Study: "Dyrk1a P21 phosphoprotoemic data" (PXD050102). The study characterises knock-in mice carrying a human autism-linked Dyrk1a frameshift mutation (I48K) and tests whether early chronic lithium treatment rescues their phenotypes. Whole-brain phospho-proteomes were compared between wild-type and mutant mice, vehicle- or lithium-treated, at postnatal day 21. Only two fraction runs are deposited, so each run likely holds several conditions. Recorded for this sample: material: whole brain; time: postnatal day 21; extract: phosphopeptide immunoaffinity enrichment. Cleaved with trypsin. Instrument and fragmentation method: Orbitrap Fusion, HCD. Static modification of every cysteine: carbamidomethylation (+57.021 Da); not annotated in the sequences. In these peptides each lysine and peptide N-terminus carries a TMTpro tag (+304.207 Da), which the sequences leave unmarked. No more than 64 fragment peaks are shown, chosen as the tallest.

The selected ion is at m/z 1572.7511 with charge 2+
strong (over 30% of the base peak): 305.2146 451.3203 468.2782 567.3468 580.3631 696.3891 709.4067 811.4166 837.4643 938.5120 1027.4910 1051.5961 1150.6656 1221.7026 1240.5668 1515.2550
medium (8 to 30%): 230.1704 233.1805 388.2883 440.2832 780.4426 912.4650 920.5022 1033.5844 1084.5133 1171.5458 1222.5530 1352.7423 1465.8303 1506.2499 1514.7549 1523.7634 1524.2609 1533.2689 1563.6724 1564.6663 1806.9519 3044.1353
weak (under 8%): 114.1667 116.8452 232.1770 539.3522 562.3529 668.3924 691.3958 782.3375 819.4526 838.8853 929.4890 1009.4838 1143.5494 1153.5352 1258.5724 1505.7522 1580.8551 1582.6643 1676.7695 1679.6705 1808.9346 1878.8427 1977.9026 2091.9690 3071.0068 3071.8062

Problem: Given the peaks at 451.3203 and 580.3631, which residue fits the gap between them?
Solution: A residue mass of 129.0426, that of glutamate (E), matches the observed gap of 129.0428.

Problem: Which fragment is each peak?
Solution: 305.21 is whole tag, 440.28 is a(1), 451.32 is y(1), 468.28 is b(1), 539.35 is a(2), 562.35 is y(2)-H2O, 567.35 is b(2), 580.36 is y(2), 668.39 is a(3), 691.40 is y(3)-H2O, 696.39 is b(3), 709.41 is y(3), 780.44 is y(4), 811.42 is b(4), 819.45 is y(5)-H2O, 837.46 is y(5), 912.47 is b(5), 920.50 is y(6)-H2O, 938.51 is y(6), 1009.48 is b(6)-H2O, 1027.49 is b(6), 1033.58 is y(7)-H2O, 1051.60 is y(7), 1084.51 is b(7), 1143.55 is a(8), 1150.67 is y(8), 1153.54 is b(8)-H2O, 1171.55 is b(8), 1221.70 is y(9), 1240.57 is b(9)-H3PO4, 1352.74 is y(10), 1465.83 is y(11), 1523.76 is precursor-H3PO4(2+), 1524.26 is precursor-H3PO4(2+) M+1, 1580.86 is y(12), 1679.67 is b(12), 1806.95 is y(14)

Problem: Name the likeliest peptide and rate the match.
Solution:
1) YVEDTDGSS(ph)PEDLMAVLTGAEEK 98%

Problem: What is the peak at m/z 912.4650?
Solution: The peak at m/z 912.4650 is assigned to b(5), which represents the first 5 residues (YVEDT), charge 1+.